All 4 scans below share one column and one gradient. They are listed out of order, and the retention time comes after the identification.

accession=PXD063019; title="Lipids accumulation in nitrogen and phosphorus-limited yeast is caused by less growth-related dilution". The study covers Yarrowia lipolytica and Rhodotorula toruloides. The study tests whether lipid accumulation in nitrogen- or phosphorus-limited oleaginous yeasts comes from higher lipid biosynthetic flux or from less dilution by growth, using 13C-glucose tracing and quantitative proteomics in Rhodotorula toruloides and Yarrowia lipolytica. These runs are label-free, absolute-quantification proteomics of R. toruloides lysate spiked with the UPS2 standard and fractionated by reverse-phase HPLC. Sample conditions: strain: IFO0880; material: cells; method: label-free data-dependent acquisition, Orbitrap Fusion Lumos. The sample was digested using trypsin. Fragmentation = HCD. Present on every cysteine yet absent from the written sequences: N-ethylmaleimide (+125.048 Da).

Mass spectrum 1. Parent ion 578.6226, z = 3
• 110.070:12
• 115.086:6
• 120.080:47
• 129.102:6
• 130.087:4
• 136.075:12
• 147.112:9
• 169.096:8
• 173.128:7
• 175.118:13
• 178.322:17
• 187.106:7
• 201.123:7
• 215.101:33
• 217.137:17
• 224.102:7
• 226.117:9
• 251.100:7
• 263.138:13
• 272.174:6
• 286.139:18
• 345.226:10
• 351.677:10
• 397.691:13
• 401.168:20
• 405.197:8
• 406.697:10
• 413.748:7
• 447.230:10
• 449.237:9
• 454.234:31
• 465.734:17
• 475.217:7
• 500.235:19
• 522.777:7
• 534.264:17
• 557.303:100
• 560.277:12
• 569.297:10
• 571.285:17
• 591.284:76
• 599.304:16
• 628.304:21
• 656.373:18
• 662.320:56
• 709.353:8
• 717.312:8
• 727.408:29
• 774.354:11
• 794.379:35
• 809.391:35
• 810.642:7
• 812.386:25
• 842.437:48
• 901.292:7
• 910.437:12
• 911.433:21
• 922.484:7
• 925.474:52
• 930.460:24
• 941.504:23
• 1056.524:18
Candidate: REDGIGPSLFAGSSQGR
Confidence: 99%
Other possibilities: none
Marked peaks: 591.284 [y6], 662.320 [y7], 925.474 [b9], 120.080 [Imm-F], 809.391 [y8], 794.379 [b8-18], 454.234 [b9-18(2+)], 812.386 [b8], 628.304 [b6], 286.139 [int DGI], 571.285 [b5], 534.264 [y5], 175.118 [y1], 397.691 [b8-18(2+)], 447.230 [y4], 406.697 [b8(2+)], 405.197 [y8(2+)], 173.128 [int SL-28], 201.123 [int SL], 922.484 [y9]
Eluted at 52.5 min

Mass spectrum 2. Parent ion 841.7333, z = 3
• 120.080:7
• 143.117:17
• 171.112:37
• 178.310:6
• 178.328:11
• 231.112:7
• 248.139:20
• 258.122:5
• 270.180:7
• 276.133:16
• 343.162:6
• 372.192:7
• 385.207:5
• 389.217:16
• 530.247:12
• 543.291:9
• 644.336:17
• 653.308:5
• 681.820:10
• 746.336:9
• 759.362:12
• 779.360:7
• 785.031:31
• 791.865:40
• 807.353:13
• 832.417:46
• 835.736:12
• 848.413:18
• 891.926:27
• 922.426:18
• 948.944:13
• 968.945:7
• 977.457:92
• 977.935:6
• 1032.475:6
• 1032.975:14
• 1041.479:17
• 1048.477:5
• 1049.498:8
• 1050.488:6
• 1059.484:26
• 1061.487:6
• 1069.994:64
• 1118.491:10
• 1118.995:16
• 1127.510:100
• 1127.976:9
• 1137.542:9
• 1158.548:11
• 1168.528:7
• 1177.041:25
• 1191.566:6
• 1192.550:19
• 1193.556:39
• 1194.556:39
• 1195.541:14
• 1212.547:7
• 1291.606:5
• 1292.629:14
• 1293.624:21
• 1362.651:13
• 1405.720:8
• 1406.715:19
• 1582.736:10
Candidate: VAVDGQGNSLGYGFVHYDTPEAAR
Confidence: 99%
Other possibilities: none
Marked peaks: 1127.510 [y21(2+)], 977.457 [y18(2+)], 1069.994 [y20(2+)], 791.865 [y14(2+)], 171.112 [b2], 785.031 [y22(3+)], 891.926 [y16(2+)], 1059.484 [y9], 1177.041 [y22(2+)], 922.426 [y8], 848.413 [y15(2+)], 143.117 [a2], 644.336 [y6], 1041.479 [y19(2+)], 1118.995 [y21-17(2+)], 1032.975 [y19-17(2+)], 1362.651 [y12], 948.944 [y17(2+)], 835.736 [precursor-18(3+)], 759.362 [y7], 530.247 [y9(2+)], 1158.548 [y10], 681.820 [y12(2+)], 1582.736 [y14], 1118.491 [y21-18(2+)], 543.291 [y5], 1212.547 [y23(2+)], 270.180 [b3], 968.945 [y18-17(2+)], 120.080 [Imm-F], 1168.528 [y22-17(2+)], 1032.475 [y19-18(2+)], 1061.487 [y20-17(2+)], 343.162 [int AVDG], 653.308 [y11(2+)], 385.207 [b4]
Eluted at 82.2 min

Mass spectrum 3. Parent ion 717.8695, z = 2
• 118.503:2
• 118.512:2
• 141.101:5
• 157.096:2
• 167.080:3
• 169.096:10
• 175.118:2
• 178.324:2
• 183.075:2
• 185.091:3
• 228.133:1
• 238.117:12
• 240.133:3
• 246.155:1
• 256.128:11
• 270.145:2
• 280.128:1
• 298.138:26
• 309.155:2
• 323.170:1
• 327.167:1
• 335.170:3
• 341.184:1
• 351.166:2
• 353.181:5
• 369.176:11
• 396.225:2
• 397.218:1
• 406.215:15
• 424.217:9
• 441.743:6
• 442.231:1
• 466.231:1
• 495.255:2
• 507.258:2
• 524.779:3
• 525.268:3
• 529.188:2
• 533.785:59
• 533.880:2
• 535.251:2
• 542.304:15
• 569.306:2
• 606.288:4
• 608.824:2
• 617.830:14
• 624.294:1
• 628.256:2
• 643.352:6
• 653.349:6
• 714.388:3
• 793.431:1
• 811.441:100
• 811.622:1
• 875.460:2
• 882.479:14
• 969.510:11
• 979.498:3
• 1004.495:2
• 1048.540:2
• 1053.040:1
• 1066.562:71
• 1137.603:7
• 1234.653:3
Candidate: [Acetyl]-SAPAPSAPATPAQAR
Confidence: 99%
Other possibilities: none
Marked peaks: 811.441 [y8], 1066.562 [y11], 533.785 [y11(2+)], 298.138 [b3], 542.304 [y5], 617.830 [y13(2+)], 882.479 [y9], 238.117 [int APS-18], 369.176 [b4], 969.510 [y10], 256.128 [int APS], 169.096 [int AP], 424.217 [int PAPSA], 1137.603 [y12], 653.349 [y14(2+)], 441.743 [y9(2+)], 643.352 [y6], 353.181 [int PAPS], 141.101 [int AP-28], 606.288 [b7-18], 525.268 [int PSAPAT], 185.091 [int PS], 1234.653 [y13], 240.133 [int APA], 714.388 [y7], 524.779 [y11-18(2+)], 167.080 [int PS-18], 270.145 [a3], 351.166 [b4-18], 569.306 [y12(2+)], 183.075 [b2-18], 608.824 [y13-18(2+)], 535.251 [b6-18], 175.118 [y1], 157.096 [int PS-28], 624.294 [b7], 246.155 [y2], 280.128 [b3-18], 341.184 [a4], 397.218 [y8-18(2+)], 327.167 [int APSA], 466.231 [b5], 793.431 [y8-18]
Eluted at 37.2 min

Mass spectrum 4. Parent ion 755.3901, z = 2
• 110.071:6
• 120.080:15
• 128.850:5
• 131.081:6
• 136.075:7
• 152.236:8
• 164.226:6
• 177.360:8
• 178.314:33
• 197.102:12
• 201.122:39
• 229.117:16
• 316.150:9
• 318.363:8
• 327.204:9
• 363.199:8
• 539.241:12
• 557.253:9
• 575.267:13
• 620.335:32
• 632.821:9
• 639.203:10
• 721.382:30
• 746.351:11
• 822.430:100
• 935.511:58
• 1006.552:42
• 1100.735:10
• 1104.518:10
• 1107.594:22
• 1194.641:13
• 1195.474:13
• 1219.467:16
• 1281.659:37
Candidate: DISSTALTTGSLSTR
Confidence: 99%
Other possibilities: none
Marked peaks: 822.430 [y8], 935.511 [y9], 1006.552 [y10], 201.122 [a2], 1281.659 [y13], 620.335 [y6], 721.382 [y7], 1107.594 [y11], 229.117 [b2], 1194.641 [y12], 575.267 [b6], 557.253 [b6-18], 316.150 [b3], 632.821 [y13-17(2+)], 363.199 [y3]
Eluted at 53.5 min